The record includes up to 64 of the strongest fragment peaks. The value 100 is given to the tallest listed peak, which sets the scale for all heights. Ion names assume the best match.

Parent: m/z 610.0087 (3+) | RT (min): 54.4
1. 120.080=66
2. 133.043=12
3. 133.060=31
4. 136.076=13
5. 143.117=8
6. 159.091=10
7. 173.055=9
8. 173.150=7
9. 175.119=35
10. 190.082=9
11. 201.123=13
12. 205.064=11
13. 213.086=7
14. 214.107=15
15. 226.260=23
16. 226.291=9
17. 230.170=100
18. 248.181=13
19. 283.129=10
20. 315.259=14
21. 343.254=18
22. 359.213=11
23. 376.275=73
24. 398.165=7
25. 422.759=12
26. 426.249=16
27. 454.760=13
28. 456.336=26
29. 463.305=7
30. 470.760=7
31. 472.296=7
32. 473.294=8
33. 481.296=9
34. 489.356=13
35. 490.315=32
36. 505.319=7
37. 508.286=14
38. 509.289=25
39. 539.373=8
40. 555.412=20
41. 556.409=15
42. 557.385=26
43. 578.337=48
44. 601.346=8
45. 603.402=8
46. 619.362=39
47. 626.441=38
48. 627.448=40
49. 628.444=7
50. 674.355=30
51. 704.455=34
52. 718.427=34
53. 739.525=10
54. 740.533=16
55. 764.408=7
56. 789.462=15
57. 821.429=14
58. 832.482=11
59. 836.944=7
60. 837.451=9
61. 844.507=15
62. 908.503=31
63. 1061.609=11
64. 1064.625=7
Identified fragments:
- 230.170: whole tag
- 376.275: y1
- 120.080: imm(F)
- 619.362: y3
- 704.455: b4
- 718.427: y4
- 490.315: y2
- 908.503: b6
- 456.336: b2
- 557.385: b3
- 343.254: b1
- 789.462: y5
- 844.507: b6-CH4SO
- 315.259: a1
- 473.294: y2-NH3
- 539.373: b3-H2O
- 601.346: y3-H2O
Assignment: [TMT6plex]-LLTFM[Oxidation]GMAVENK[TMT6plex]
P(correct): 99%
Mods: a TMT 6/10/11-plex tag on the N-terminus, oxidation on M5 and a TMT 6/10/11-plex tag on K12 | Chemical formula: C76[13C]8H140N16[15N]2O22S2 | Error: +0.1 ppm | Share of listed intensity explained: 44% | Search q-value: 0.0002 | Measured neutral mass: 1827.004 Da | Residues whose order the peaks leave open: M5-G6

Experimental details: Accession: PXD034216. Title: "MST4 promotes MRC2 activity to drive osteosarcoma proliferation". The sample under study is from Homo sapiens. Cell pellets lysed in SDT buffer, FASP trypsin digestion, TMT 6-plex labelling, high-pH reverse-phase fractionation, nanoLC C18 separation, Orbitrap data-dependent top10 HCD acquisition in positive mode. Sample details: strain: SaOS-2; material: osteosarcoma cells; tmt mix: MST4 overexpression and empty vector control, three replicates each. The proteins were cleaved with trypsin. Acquisition details: instrument Orbitrap Fusion, fragmentation HCD.